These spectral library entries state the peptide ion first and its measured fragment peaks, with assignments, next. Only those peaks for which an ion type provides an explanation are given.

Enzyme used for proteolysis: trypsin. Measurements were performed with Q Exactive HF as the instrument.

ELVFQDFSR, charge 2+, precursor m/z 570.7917
- 84.045 ... 1028 = E-18 immonium
- 86.097 ... 9999 = L/I immonium
- 88.040 ... 312 = D immonium
- 101.072 ... 910 = Q immonium
- 102.056 ... 1260 = a1
- 112.087 ... 336 = R-17 immonium
- 120.081 ... 6865 = F immonium
- 158.093 ... 420 = y1-17
- 175.119 ... 2097 = y1
- 215.139 ... 9115 = a2
- 219.150 ... 1389 = VF-28 internal
- 225.124 ... 1361 = b2-18
- 243.134 ... 5786 = b2
- 244.094 ... 359 = QD internal
- 245.126 ... 468 = y2-17
- 247.145 ... 598 = VF internal
- 262.152 ... 644 = y2
- 276.134 ... 856 = FQ internal
- 317.651 ... 330 = y5-18^2
- 324.192 ... 793 = b3-18
- 342.203 ... 517 = b3
- 391.163 ... 602 = FQD internal
- 391.678 ... 332 = y6-17^2
- 400.192 ... 318 = y6^2
- 409.220 ... 2656 = y3
- 524.248 ... 2920 = y4
- 634.298 ... 352 = y5-18
- 635.282 ... 1174 = y5-17
- 652.306 ... 3857 = y5
- 782.347 ... 350 = y6-17
- 799.374 ... 7280 = y6
- 898.443 ... 3676 = y7
Assignment confidence: 99%

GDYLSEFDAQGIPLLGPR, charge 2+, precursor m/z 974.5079
- 136.076 ... 7201 = Y immonium
- 155.082 ... 454 = GP internal
- 171.113 ... 466 = GI internal
- 173.129 ... 384 = LS-28 internal
- 175.119 ... 835 = y1
- 183.113 ... 1267 = LS-18 internal
- 201.124 ... 1396 = LS internal
- 217.082 ... 713 = SE internal
- 249.161 ... 744 = YL-28 internal
- 268.166 ... 623 = GIP internal
- 272.171 ... 514 = y2
- 277.157 ... 355 = YL internal
- 312.155 ... 2488 = LSE-18 internal
- 329.194 ... 2479 = y3
- 330.167 ... 1155 = LSE internal
- 336.120 ... 3579 = b3
- 364.150 ... 357 = SEF internal
- 442.280 ... 843 = y4
- 536.241 ... 342 = b5
- 635.391 ... 521 = y6-17
- 647.269 ... 388 = b6-18
- 652.416 ... 9999 = y6
- 822.521 ... 4028 = y8
- 950.581 ... 2375 = y9
- 1021.618 ... 3332 = y10
- 1136.646 ... 3403 = y11
- 1283.715 ... 3147 = y12
- 1412.766 ... 1771 = y13
- 1499.788 ... 3464 = y14
Assignment confidence: 99%

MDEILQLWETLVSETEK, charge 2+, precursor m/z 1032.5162
- 147.114 ... 1898 = y1
- 159.092 ... 2229 = W immonium
- 231.098 ... 1703 = ET internal
- 242.151 ... 2334 = LQ internal
- 245.077 ... 1539 = DE internal
- 247.075 ... 2248 = b2
- 376.118 ... 9999 = b3
- 489.201 ... 3696 = b4
- 593.279 ... 5112 = y5
- 1035.506 ... 2335 = y9
- 1221.599 ... 6371 = y10
- 1334.690 ... 4470 = y11
- 1445.720 ... 2070 = y12-17
- 1462.738 ... 3073 = y12
Assignment confidence: 99%

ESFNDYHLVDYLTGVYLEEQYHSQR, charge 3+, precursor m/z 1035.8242
- 215.139 ... 1697 = LT internal
- 217.082 ... 3786 = b2
- 249.160 ... 2044 = YL-28 internal
- 277.155 ... 1319 = YL internal
- 303.178 ... 1528 = y2
- 390.210 ... 5555 = y3
- 527.271 ... 6129 = y4
- 575.213 ... 1186 = b5-18
- 676.815 ... 1677 = y10^2
- 677.314 ... 2622 = y10^2 iso1
- 690.333 ... 4891 = y5
- 805.385 ... 1630 = y13^2
- 818.392 ... 4010 = y6
- 818.868 ... 1564 = b14-18^2
- 893.346 ... 1932 = b7
- 947.431 ... 5692 = y7
- 1006.431 ... 2023 = b8
- 1076.477 ... 7726 = y8
- 1105.498 ... 2825 = b9
- 1189.560 ... 6552 = y9
- 1202.521 ... 1940 = b10-18
- 1203.522 ... 2044 = b10-18 iso1
- 1220.521 ... 2508 = b10
- 1221.527 ... 2991 = b10 iso1
- 1352.626 ... 8216 = y10
- 1353.629 ... 9999 = y10 iso1
- 1366.576 ... 2210 = b11-17
- 1383.594 ... 2758 = b11
- 1384.603 ... 2760 = b11 iso1
- 1496.684 ... 1731 = b12
- 1497.682 ... 2183 = b12 iso1
- 1508.698 ... 2328 = y12
- 1609.776 ... 1925 = y13
- 1654.739 ... 1411 = b14
- 1655.733 ... 2197 = b14 iso1
- 1753.813 ... 1211 = b15
Assignment confidence: 99%

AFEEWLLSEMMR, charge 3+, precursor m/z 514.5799
- 120.081 ... 8012 = F immonium
- 159.092 ... 3115 = W immonium
- 175.119 ... 4121 = y1
- 189.089 ... 689 = SE-28 internal
- 191.118 ... 5449 = a2
- 201.123 ... 757 = LS internal
- 217.082 ... 2313 = SE internal
- 219.113 ... 2646 = b2
- 241.083 ... 535 = EE-18 internal
- 259.094 ... 1169 = EE internal
- 277.119 ... 870 = FE internal
- 289.133 ... 1091 = y2-17
- 306.159 ... 632 = y2
- 348.122 ... 869 = SEM internal
- 406.160 ... 1058 = FEE internal
- 427.160 ... 914 = EEW-18 internal
- 437.201 ... 3415 = y3
- 445.169 ... 1075 = EEW internal
- 477.200 ... 1125 = b4
- 548.229 ... 687 = y4-18
- 566.243 ... 2632 = y4
- 653.275 ... 9999 = y5
- 663.272 ... 833 = b5
- 748.353 ... 770 = y6-18
- 766.362 ... 4248 = y6
- 1065.527 ... 593 = y8
Assignment confidence: 99%

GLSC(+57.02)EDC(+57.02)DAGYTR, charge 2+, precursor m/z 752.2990
- 133.043 ... 2688 = C(cam) immonium
- 136.076 ... 358 = Y immonium
- 143.118 ... 9999 = a2
- 171.113 ... 6752 = b2
- 175.119 ... 3215 = y1
- 220.075 ... 1952 = SC(+57.02)-28 internal
- 230.060 ... 611 = SC(+57.02)-18 internal
- 240.135 ... 746 = b3-18
- 248.070 ... 5087 = SC(+57.02) internal
- 258.145 ... 1614 = b3
- 259.139 ... 392 = y2-17
- 262.086 ... 868 = C(+57.02)E-28 internal
- 276.066 ... 382 = DC(+57.02) internal
- 276.167 ... 3403 = y2
- 290.082 ... 1492 = C(+57.02)E internal
- 377.113 ... 1126 = SC(+57.02)E internal
- 387.098 ... 341 = C(+57.02)ED-18 internal
- 400.167 ... 413 = b4-18
- 405.107 ... 1407 = C(+57.02)ED internal
- 439.230 ... 1505 = y3
- 492.137 ... 1073 = SC(+57.02)ED internal
- 496.252 ... 5136 = y4
- 529.210 ... 375 = b5-18
- 550.261 ... 275 = y5-17
- 567.290 ... 7006 = y5
- 614.720 ... 1189 = y10-18^2
- 623.728 ... 1236 = y10^2
- 644.231 ... 296 = b6-18
- 682.317 ... 3935 = y6
- 842.348 ... 6918 = y7
- 957.374 ... 9872 = y8
- 1068.405 ... 2391 = y9-18
- 1086.418 ... 9008 = y9
- 1246.446 ... 3576 = y10
- 1315.468 ... 809 = y11-18
- 1333.482 ... 4482 = y11
Assignment confidence: 99%